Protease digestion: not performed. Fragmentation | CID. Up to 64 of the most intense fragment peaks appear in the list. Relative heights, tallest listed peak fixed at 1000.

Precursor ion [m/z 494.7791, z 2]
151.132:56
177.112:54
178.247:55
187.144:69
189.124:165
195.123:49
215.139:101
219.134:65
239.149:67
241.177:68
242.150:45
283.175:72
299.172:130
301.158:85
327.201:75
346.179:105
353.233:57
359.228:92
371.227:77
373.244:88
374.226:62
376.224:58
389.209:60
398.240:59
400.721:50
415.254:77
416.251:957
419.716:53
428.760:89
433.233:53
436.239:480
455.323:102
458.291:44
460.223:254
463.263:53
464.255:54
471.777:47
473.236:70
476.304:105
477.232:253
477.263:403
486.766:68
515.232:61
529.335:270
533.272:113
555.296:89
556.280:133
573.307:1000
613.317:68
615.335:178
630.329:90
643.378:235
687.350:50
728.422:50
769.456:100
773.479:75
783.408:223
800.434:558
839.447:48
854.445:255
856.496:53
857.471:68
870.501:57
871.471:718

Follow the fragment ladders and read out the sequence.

The precursor at m/z 494.7791, charge 2+, has a neutral mass of 987.544 Da.

y ions: C-terminus first, starting mass water plus a proton (19.018):
y2 189.124: +170.106 = a gap consistent with A + V, or G + L/I
y4 359.228: +170.104 = a gap consistent with A + V, or G + L/I
y5 416.251: +57.023 = G
y6 529.335: +113.084 = L/I
y7 643.378: +114.043 = N
Going from the last y ion to the whole peptide (MH+): 345.17 = an unread stretch

b-ion ladder, read starting at the N-terminus, from a single proton (1.007):
b2 215.139: +214.132 = a gap consistent with L/I + T
b3 346.179: +131.040 = M
b4 460.223: +114.044 = N
b5 573.307: +113.084 = L/I
b6 630.329: +57.022 = G
b7 687.350: +57.021 = G
b8 800.434: +113.084 = L/I
b9 871.471: +71.037 = A
Remainder from the last b ion to MH+ minus water: 99.07 = V

Combined: [214.132]MNLGGLAV. These steps give only the mass of each gap. Leu and Ile weigh the same, so both are written L.

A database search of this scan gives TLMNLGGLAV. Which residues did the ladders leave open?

214.132 Da is TL, whose residues add up to 214.132.
Its calculated mass is 987.542 Da, and the precursor gives 987.544.

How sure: secure
Assignments:
187.144	a2
189.124	y2
215.139	b2
242.150	internal GLA
299.172	internal GGLA
346.179	b3
359.228	y4
416.251	y5
460.223	b4
529.335	y6
555.296	b5-H2O
556.280	b5-NH3
573.307	b5
630.329	b6
643.378	y7
687.350	b7
783.408	b8-NH3
800.434	b8
854.445	b9-NH3
871.471	b9